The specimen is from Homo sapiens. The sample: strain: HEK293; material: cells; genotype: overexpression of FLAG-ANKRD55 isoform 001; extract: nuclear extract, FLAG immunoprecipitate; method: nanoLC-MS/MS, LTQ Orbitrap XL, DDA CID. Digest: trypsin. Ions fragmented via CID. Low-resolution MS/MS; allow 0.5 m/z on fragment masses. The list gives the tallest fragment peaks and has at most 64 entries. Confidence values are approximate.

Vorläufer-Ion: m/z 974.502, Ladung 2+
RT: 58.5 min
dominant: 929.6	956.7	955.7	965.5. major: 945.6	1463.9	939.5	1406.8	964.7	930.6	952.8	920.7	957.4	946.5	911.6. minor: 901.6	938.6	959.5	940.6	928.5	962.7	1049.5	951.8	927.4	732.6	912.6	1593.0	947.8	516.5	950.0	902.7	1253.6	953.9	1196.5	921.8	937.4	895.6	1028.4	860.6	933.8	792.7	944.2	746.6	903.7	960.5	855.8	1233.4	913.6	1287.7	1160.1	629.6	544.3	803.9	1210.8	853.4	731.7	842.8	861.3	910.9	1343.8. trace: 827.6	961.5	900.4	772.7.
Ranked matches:
1) QNLE(+57.02)PLFEQYINNLR, probability 40%
2) QNLEPLFE(+57.02)QYINNLR, probability 20%
Fragment annotation under the best match: y5+ at 629.6 | y6+ at 792.7 | y7+ at 920.7 | y8+ at 1049.5 | y9+ at 1196.5 | y11+ at 1406.8 | y12+ at 1593.0 | b8+ at 1028.4 | y14-H2O++ at 901.6 | y4+ or y8-H2O++ at 516.5 | parent-H2O++ at 965.5 | y7+ 13C at 921.8